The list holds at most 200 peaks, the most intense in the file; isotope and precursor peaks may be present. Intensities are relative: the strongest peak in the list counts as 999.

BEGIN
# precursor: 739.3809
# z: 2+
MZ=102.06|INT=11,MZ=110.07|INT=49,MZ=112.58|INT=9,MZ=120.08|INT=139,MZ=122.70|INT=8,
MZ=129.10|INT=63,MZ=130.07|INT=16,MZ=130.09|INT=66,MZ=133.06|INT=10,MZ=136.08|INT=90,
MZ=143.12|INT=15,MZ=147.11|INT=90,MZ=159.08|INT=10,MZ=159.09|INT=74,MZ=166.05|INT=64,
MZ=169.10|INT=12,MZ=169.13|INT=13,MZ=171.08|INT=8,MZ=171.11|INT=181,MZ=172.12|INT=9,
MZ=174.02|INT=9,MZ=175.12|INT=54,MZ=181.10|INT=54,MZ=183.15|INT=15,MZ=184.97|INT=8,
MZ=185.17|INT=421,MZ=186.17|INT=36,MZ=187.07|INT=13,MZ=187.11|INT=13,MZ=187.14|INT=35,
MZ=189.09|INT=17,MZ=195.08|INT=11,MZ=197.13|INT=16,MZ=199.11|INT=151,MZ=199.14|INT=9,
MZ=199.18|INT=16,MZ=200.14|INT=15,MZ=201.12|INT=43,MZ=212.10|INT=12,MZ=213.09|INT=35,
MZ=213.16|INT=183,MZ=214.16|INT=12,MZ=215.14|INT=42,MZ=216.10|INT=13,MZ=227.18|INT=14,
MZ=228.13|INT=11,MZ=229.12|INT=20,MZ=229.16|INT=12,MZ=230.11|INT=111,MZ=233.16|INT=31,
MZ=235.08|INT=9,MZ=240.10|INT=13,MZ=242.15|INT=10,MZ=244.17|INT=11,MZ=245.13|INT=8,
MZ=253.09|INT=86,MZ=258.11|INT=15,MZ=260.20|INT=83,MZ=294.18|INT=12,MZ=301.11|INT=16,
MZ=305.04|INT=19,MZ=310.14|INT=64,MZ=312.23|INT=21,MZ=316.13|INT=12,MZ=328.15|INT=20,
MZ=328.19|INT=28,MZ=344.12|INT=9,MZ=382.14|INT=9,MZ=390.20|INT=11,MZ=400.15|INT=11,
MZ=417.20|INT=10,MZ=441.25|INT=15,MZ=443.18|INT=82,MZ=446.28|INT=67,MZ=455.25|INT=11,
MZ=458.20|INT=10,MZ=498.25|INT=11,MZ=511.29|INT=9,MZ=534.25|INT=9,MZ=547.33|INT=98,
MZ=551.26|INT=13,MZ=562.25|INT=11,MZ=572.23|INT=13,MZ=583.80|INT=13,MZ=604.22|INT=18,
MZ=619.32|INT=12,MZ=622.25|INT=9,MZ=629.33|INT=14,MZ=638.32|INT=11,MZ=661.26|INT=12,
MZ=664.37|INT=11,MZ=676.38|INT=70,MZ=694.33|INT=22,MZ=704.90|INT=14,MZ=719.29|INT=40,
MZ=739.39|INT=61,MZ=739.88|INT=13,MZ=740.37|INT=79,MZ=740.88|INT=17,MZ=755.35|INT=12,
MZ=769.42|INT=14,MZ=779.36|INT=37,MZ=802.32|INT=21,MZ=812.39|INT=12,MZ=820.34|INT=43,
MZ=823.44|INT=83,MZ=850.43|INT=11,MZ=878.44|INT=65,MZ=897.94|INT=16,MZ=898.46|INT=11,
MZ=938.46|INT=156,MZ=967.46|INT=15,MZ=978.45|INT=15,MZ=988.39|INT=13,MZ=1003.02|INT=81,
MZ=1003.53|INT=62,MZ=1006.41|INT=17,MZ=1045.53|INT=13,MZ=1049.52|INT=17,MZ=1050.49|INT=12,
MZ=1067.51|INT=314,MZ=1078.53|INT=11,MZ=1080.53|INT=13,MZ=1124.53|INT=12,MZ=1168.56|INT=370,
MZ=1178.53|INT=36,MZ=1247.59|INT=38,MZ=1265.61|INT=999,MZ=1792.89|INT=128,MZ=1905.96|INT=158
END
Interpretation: IVPTEDFETWLK 99%
Calculated monoisotopic mass: 1476.7500 Da; Share of listed intensity explained: 63%; Backbone bonds with an ion: 10 of 11; Protein: NmrA-like domain-containing protein (SMACR_05656, A0A8S8ZG92); Protein positions: 287-298; Residues whose order the peaks leave open: I1-V2
Matched peaks: 1265.61 [y10], 185.17 [a2], 1168.56 [y9], 1067.51 [y8], 213.16 [b2], 171.11 [int. PT-28], 938.46 [y7], 199.11 [int. PT], 120.08 [imm. F], 547.33 [y4], 147.11 [y1], 260.20 [y2], 823.44 [y6], 443.18 [int. PTED], 159.09 [imm. W], 676.38 [y5], 446.28 [y3], 130.09 [y1-17], 310.14 [int. PTE-18], 129.10 [y1-18], 739.39 [prec^2], 181.10 [int. PT-18], 719.29 [int. PTEDFE], 1247.59 [y10-18], 186.17 [a2 13C], 328.15 [int. PTE], 197.13 [int. VP], 169.13 [int. VP-28], 214.16 [b2 13C], 102.06 [imm. E], 172.12 [int. PT-28 13C]

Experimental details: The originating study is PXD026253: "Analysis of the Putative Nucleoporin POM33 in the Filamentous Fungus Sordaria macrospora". Sample origin: Sordaria macrospora. Conditions of this sample: material: mycelium; medium: biomalt maize medium (BMM), liquid; time: 3 days growth; extract: anti-TagRFP-T pulldown, in-gel tryptic digest. Cleavage enzyme: trypsin. Source instrument: Q Exactive HF. Where isotope peaks gave a fragment's charge, it was converted to its singly charged m/z.